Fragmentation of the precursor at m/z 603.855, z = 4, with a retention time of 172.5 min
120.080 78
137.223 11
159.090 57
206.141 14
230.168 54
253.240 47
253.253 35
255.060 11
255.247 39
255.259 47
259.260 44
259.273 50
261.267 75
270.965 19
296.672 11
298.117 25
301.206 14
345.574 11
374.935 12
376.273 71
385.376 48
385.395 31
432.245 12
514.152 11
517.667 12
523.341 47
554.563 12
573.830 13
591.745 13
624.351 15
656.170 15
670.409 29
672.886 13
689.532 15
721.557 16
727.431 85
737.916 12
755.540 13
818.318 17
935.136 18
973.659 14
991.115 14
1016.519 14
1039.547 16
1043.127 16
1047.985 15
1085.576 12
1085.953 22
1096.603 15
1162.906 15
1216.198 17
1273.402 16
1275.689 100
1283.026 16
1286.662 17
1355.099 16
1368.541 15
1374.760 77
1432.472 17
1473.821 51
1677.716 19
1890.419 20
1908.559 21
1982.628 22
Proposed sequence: (tmt)-AMIEK(tmt)DEVVVIGFFK(tmt), 99%
Share of listed intensity explained: 36%
Backbone bonds with an ion: 10 of 14
Precursor neutral mass: 2411.391 Da
Order taken from the database: I3-D6, V10-I11
Assigned peaks:
376.273	y(1) +K(tmt)
523.341	y(2) +F
670.409	y(3) +F
727.431	y(4) +G
301.206	b(1) +(tmt)-A
432.245	b(2) +M
573.830	b(6)(2+)
1275.689	b(7) +E
1374.760	b(8) +V
1473.821	b(9) +V
120.080	Imm-F
230.168	tag ion

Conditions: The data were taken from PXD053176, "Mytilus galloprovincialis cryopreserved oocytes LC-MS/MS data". The sample comes from Mytilus galloprovincialis. Digestion enzyme: trypsin. What were the spectra measured on? LTQ Orbitrap Elite.